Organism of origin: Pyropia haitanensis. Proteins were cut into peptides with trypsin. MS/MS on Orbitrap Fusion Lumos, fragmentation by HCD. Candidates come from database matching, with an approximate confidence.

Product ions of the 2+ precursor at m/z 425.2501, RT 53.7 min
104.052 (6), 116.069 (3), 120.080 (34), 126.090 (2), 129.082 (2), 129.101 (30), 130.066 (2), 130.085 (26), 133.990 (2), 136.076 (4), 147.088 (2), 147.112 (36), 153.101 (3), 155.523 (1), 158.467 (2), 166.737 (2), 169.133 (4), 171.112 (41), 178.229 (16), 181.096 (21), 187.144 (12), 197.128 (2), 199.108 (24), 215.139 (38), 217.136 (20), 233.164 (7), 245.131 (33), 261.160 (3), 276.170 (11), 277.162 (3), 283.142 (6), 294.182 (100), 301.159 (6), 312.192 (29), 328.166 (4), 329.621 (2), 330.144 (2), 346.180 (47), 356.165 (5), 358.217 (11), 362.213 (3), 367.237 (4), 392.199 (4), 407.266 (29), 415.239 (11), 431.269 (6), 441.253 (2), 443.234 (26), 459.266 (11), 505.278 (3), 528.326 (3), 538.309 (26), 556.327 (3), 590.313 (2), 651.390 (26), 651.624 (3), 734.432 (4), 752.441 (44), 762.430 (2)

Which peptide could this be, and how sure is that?
  PTLMIFK, probability 99%

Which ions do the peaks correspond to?
147.112: y1, 294.182: y2, 407.266: y3, 538.309: y4, 651.390: y5, 752.441: y6, 199.108: b2, 312.192: b3, 443.234: b4, 129.101: y1-H2O, 130.085: y1-NH3, 276.170: y2-H2O, 734.432: y6-H2O, 181.096: b2-H2O, 171.112: a2, 415.239: a4, 187.144: int TL-CO, 197.128: int TL-H2O, 215.139: int TL, 217.136: int LM-CO, 233.164: int IF-CO, 245.131: int LM, 261.160: int IF, 346.180: int TLM, 358.217: int LMI, 392.199: int MIF, 459.266: int TLMI, 104.052: M immonium, 120.080: F immonium